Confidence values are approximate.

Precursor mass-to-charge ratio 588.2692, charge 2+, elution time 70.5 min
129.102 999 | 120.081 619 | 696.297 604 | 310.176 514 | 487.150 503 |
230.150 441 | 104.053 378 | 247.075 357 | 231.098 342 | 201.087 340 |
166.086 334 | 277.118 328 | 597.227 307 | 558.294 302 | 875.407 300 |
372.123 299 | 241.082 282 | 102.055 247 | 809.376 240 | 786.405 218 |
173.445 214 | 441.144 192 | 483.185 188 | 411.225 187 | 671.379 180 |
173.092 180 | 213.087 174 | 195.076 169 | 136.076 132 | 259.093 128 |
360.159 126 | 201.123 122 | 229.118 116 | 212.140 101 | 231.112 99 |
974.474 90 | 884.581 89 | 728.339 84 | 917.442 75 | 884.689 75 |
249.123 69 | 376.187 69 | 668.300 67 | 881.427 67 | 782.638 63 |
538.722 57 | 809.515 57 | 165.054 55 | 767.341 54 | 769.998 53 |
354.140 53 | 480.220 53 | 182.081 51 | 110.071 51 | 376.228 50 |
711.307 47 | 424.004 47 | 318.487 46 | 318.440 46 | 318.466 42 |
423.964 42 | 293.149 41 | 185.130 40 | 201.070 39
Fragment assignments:
y1: 182.081
y2: 310.176
y3: 411.225
y4: 558.294
y5: 671.379
y6: 786.405
y7: 917.442
b2: 259.093
y2-17: 293.149
b2-18: 241.082
b3-18: 372.123
b4-18: 487.150
a1: 102.055
a2: 231.098
internal MDL: 360.159
internal DLF: 376.187
immonium M: 104.053
immonium F: 120.081
immonium Y: 136.076
Suggested sequence: EEMDLFTKY (prob. 0.99)
Modified residues: none
Calculated monoisotopic mass: 1174.5216 Da
Explained intensity: 39%
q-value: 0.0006
From protein: Serine/threonine-protein phosphatase 2A regulatory subunit B'' subunit gamma (PPP2R3C, Q969Q6)
Residues: 30-38
Order taken from the database: none

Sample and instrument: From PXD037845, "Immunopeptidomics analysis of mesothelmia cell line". Biological source: Homo sapiens. Data were acquired on peptides that had not been treated with a protease. These spectra were measured on Orbitrap Fusion.